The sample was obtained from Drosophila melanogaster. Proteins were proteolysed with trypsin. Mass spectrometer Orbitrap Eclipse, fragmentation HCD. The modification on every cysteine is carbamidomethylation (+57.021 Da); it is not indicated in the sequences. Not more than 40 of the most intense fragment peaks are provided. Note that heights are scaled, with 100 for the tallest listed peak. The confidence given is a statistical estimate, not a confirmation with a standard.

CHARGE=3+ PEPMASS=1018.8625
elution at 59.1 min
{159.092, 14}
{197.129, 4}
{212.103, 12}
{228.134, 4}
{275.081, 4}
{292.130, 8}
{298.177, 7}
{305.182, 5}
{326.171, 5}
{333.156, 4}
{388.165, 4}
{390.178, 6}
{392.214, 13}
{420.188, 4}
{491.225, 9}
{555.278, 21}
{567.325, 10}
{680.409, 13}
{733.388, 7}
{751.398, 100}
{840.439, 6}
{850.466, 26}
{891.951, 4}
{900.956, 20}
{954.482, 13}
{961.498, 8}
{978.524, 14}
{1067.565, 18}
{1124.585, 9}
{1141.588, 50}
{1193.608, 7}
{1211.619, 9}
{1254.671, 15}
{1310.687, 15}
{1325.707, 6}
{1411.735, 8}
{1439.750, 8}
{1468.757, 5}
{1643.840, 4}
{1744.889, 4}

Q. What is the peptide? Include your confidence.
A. KGGPGGIICNIGSVTGFNAIYQVPVYSGTK [almost certain, 99%]

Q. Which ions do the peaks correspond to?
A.
* 305.182 = y3
* 392.214 = y4
* 555.278 = y5
* 751.398 = y7
* 850.466 = y8
* 978.524 = y9
* 1141.588 = y10
* 1254.671 = y11
* 1325.707 = y12
* 1439.750 = y13
* 1643.840 = y15
* 1744.889 = y16
* 567.325 = b7
* 680.409 = b8
* 840.439 = b9
* 954.482 = b10
* 1067.565 = b11
* 1124.585 = b12
* 1211.619 = b13
* 1310.687 = b14
* 1411.735 = b15
* 1468.757 = b16
* 900.956 = b19^2
* 733.388 = y7-18
* 961.498 = y9-17
* 1193.608 = b13-18
* 891.951 = b19-18^2
* 197.129 = int VP
* 212.103 = int GGP
* 228.134 = int NI
* 275.081 = int CN
* 292.130 = int YQ
* 333.156 = int FNA
* 388.165 = int ICN
* 390.178 = int GFNA
* 420.188 = int TGFN

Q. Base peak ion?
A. Peak at m/z 751.398, assigned y7: the last 7 residues (PVYSGTK), charge 1+.

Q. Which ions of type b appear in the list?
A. b7, b8, b9, b10, b11, b12, b13, b14, b15, b16 and b19.

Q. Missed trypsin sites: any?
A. The missed-cleavage count is 1, with no cut after K1.